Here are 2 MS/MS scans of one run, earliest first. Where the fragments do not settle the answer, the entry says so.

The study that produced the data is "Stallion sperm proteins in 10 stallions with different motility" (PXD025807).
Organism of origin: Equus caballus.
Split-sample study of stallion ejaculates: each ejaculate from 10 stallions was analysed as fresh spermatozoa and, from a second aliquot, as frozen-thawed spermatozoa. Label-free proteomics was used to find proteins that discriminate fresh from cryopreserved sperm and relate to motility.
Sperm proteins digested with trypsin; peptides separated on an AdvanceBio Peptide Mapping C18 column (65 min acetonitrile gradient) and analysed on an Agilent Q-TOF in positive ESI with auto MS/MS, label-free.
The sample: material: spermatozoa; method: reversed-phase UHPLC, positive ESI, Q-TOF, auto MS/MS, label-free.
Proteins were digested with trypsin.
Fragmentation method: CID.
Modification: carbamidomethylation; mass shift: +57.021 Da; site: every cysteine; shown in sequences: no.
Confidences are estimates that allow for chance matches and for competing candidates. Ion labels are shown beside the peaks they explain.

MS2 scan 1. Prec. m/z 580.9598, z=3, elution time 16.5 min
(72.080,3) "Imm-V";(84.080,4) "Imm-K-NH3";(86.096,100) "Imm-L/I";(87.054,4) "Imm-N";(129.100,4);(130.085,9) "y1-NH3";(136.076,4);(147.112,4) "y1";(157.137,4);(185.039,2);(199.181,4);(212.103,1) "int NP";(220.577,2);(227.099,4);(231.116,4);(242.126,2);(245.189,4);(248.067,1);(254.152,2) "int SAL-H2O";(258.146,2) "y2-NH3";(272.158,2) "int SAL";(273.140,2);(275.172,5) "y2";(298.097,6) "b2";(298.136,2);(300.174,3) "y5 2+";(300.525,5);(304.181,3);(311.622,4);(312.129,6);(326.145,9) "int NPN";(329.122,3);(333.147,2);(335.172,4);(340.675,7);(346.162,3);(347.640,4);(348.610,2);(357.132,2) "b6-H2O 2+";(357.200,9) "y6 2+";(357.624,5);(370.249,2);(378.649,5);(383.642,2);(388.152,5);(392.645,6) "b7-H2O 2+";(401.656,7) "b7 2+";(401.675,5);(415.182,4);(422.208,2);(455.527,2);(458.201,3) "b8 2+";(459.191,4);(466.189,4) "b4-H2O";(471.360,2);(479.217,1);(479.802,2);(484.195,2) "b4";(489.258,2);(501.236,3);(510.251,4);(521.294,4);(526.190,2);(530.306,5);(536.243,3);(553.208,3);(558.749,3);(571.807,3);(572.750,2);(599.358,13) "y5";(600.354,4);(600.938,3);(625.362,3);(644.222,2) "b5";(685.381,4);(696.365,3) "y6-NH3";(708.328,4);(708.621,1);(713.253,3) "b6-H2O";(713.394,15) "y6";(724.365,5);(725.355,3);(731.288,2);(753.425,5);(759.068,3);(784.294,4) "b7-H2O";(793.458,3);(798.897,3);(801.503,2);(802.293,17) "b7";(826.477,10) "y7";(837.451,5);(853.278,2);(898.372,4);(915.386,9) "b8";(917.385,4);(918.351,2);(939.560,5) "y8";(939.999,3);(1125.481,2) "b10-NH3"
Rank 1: CHVSCSALLNPNLQK, 0.99

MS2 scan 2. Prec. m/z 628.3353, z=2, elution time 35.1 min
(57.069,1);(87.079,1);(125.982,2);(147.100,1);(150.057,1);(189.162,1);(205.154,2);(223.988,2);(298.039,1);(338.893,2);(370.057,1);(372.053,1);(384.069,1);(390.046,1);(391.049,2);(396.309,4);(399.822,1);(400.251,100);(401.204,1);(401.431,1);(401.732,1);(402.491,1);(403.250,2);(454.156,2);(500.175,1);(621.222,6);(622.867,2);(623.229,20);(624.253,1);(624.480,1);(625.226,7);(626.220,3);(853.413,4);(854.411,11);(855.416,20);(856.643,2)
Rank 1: no peptide assigned